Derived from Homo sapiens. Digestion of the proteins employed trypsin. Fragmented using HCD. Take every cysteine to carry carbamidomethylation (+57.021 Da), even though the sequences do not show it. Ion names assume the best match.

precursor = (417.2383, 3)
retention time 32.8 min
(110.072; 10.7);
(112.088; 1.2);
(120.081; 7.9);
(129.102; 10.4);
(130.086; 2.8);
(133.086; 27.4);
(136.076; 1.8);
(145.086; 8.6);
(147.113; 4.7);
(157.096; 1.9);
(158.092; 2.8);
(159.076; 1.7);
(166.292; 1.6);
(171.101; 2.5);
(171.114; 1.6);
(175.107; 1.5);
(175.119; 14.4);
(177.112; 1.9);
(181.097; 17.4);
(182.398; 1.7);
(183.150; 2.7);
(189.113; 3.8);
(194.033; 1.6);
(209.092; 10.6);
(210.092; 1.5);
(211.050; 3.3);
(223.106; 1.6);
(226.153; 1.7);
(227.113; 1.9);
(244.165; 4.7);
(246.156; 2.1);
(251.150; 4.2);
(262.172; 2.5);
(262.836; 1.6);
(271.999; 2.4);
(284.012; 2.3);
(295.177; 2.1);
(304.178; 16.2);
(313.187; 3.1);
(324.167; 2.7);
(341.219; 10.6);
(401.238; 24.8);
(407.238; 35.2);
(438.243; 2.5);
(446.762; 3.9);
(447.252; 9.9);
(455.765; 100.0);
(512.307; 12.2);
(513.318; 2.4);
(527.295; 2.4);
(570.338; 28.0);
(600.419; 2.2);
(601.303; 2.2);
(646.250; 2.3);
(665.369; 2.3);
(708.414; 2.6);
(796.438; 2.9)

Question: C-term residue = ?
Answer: Arginine, symbol R.

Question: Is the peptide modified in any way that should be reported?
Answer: No, none to report.

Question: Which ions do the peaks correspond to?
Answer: 175.12 y1, 246.16 y2, 570.34 y5, 407.24 y7^2, 455.77 y8^2, 304.18 y8^3, 512.31 y9^2, 158.09 y1-NH3, 796.44 y7-NH3, 446.76 y8-H2O^2, 447.25 y8-NH3^2, 209.09 b2-H2O, 665.37 internal PSRPLN, 112.09 imm. R-NH3

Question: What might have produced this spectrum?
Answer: EPLPSRPLNAR (prob. 99%)